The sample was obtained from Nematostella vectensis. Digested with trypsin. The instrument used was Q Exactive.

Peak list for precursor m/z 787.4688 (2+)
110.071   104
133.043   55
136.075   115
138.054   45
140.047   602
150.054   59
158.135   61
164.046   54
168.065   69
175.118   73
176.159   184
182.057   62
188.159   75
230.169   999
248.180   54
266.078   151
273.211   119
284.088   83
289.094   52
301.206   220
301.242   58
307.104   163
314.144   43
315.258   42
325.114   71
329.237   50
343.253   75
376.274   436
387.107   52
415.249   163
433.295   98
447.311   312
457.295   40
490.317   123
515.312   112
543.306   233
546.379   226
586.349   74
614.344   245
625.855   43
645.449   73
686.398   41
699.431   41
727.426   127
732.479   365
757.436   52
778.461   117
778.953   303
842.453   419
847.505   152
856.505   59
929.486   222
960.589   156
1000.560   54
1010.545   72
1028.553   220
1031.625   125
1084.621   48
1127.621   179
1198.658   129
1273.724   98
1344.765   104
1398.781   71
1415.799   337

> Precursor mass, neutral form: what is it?
Mass (neutral) 1572.923 Da, computed as (m/z − 1.00728) × 2.

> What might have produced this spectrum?
[TMT6plex]-VQSAAAVIDNK[TMT6plex]
Probability correct: 0.99

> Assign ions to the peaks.
y1 (376.27); y2 (490.32); b1 (329.24); b2 (457.30); b5 (686.40); b6 (757.44); b7 (856.51); b9 (1084.62); b10 (1198.66); y10-H2O++ (614.34); a1 (301.24); p-H2O++ (778.46); p-NH3++ (778.95); cleaved tag (230.17)

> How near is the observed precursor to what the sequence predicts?
The theoretical m/z is 787.4693, which gives an error of -0.7 ppm.

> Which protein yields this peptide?
Cilia- and flagella-associated protein 97 (NEMVEDRAFT_v1g240545, A7RTE0), residues 32 to 42.